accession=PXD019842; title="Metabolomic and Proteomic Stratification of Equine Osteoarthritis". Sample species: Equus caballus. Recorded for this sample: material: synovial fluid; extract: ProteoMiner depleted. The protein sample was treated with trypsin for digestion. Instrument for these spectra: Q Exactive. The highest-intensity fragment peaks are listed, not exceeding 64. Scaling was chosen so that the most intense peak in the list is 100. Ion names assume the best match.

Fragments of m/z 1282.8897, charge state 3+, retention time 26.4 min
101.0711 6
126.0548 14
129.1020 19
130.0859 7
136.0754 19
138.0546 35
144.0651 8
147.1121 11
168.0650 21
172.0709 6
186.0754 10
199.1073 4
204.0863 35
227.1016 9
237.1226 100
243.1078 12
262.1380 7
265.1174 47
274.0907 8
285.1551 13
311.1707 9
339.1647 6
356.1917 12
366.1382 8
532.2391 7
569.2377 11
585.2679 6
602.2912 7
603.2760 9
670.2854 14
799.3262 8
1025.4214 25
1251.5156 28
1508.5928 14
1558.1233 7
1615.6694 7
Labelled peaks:
147.1121 y1
262.1380 y2
569.2377 y4
670.2854 y5
799.3262 y6
1025.4214 y8
1251.5156 y10
265.1174 b2
129.1020 y1-H2O
130.0859 y1-NH3
532.2391 b5-NH3
602.2912 b6-H2O
603.2760 b6-NH3
237.1226 a2
172.0709 int(GN)
199.1073 int(PE-CO)
227.1016 int(PE)
243.1078 int(GNA)
285.1551 int(LGN)
356.1917 int(LGNA)
136.0754 Y immonium
Leading candidate: TYLGNALVC(+57.02)TC(+57.02)YGGSRGFNC(+57.02)ESKPEPEETC(+57.02)FDK
Probability: 90%
Elemental formula: C162H244N44O57S4; Calculated mass: 3845.6430 Da; Precursor error: +1.1 ppm; From protein: Fibronectin (FN1, Q28377); Protein positions: 68-100; Observed mass: 3845.647 Da; Residues the ladder does not order: T1-Y2, L3-K23, P24-E25, P26-E27, C30-F31